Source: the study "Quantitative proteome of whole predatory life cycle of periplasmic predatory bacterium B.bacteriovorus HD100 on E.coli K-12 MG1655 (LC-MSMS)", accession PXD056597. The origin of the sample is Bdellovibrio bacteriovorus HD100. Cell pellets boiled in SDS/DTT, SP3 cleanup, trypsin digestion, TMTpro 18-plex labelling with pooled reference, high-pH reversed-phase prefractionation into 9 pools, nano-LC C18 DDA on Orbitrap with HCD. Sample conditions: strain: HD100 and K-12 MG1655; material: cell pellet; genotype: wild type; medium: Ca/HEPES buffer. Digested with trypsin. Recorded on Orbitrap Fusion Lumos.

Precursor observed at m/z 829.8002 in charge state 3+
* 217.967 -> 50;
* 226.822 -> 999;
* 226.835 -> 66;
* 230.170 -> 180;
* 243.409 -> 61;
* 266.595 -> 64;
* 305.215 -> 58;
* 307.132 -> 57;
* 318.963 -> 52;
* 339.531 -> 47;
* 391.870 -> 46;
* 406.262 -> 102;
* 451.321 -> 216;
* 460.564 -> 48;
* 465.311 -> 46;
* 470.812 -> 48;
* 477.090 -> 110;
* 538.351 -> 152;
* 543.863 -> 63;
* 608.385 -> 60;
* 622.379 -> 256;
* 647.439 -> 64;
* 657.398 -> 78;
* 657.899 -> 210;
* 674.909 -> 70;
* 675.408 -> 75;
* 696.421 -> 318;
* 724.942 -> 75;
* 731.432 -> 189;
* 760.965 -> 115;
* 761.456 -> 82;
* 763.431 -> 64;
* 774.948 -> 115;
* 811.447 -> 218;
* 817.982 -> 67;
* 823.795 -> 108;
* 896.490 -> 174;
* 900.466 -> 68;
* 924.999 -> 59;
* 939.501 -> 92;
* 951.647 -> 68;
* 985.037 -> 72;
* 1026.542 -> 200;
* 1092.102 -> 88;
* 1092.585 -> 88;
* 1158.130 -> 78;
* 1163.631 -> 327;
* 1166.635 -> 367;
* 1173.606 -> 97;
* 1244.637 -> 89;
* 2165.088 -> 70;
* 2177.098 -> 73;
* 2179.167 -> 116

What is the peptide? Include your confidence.
  (+304.21)-TLK(+304.21)YEAFSQDGTSK(+304.21)	99%

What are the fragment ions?
696.421 -> y4, 622.379 -> b5(2+), 811.447 -> y5, 451.321 -> y1, 657.899 -> b6(2+), 1026.542 -> y7, 731.432 -> b7(2+), 896.490 -> b10(2+), 538.351 -> y2, 774.948 -> b8(2+), 823.795 -> parent-H2O(3+), 406.262 -> b1, 1173.606 -> y8, 939.501 -> y6, 1244.637 -> y9, 985.037 -> y12(2+), 951.647 -> b3, 924.999 -> b11(2+), 305.215 -> cleaved tag

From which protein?
Uncharacterized protein (Bd0454, Q6MQL1), residues 163 to 176.

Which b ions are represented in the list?
b1, b3, b5, b6, b7, b8, b10 and b11.

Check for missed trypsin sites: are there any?
n = 1; after K3.

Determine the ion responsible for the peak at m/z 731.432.
The ion b7(2+) accounts for m/z 731.432: the first 7 residues (TLKYEAF), charge 2+.